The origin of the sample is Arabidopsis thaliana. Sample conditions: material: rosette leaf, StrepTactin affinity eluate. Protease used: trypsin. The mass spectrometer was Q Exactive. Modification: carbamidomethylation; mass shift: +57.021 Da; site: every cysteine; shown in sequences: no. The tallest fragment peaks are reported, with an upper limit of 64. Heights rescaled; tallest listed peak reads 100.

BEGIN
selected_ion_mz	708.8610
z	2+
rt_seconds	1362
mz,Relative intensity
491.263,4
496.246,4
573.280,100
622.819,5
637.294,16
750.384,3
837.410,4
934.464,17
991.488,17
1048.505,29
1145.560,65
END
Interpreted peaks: 496.25 y10++; 573.28 y12++; 622.82 y13++; 637.29 y6; 750.38 y7; 837.41 y8; 934.46 y9; 991.49 y10; 1048.51 y11; 1145.56 y12
Putative peptide: ATVPGGPSIACSTAK
Confidence: confident, 99%
Mods: only the fixed ones | Molecular formula: C59H101N17O21S | Monoisotopic mass: 1415.7079 Da | Precursor error: -0.3 ppm | Cleavages seen: 8 of 14 | Measured neutral mass: 1415.707 Da | Order not fixed by the main ion series: A1-T2, A10-K15